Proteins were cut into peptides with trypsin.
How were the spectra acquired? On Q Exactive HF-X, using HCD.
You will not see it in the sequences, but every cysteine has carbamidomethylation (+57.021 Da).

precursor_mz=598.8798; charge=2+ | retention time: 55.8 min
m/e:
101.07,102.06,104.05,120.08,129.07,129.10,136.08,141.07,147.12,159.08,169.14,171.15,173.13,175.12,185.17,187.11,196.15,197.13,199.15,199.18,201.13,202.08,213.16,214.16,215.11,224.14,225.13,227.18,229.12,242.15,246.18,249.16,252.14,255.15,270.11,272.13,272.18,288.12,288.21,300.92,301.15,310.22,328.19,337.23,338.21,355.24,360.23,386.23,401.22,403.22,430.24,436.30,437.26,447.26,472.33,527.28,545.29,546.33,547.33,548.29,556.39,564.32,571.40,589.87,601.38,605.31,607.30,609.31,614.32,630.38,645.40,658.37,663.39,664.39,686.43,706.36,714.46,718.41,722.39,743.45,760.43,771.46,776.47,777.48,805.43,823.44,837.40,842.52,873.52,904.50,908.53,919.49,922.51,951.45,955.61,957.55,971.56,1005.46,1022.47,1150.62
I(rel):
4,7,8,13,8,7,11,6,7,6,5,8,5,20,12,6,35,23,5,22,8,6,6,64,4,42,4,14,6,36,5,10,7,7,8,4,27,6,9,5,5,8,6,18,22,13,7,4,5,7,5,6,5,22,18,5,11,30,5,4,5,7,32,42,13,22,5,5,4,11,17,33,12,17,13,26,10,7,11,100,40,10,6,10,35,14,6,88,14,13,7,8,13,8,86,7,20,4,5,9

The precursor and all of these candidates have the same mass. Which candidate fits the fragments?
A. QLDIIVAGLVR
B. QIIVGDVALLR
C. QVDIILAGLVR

(B)

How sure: 0.99
Fragment annotation: a1 = 101.07, y1 = 175.12, internal-IV-CO = 185.17, internal-DV-CO = 187.11, internal-II-CO = 199.18, internal-IV = 213.16, a2 = 214.16, internal-DV = 215.11, b2-H2O = 224.14, b2-NH3 = 225.13, internal-II = 227.18, b2 = 242.15, internal-VGD = 272.13, y2 = 288.21, b3-H2O = 337.23, b3-NH3 = 338.21, b3 = 355.24, b4-H2O = 436.30, y4 = 472.33, y5 = 571.40, precursor-H2O²⁺ = 589.87, y6 = 686.43, y7 = 743.45, y8 = 842.52, y9 = 955.61
Probable second peptide in the scan: VVTHDGITVLDVVSNVK/3 at m/z 599.01, with y1 = 147.12, b2 = 199.15, y2 = 246.18, y3 = 360.23, b4 = 437.26, y4 = 447.26, y5 = 546.33, b6 = 609.31, y6 = 645.40, b7 = 722.39, y7 = 760.43, b8 = 823.44, y8 = 873.52, b9 = 922.51, b11 = 1150.62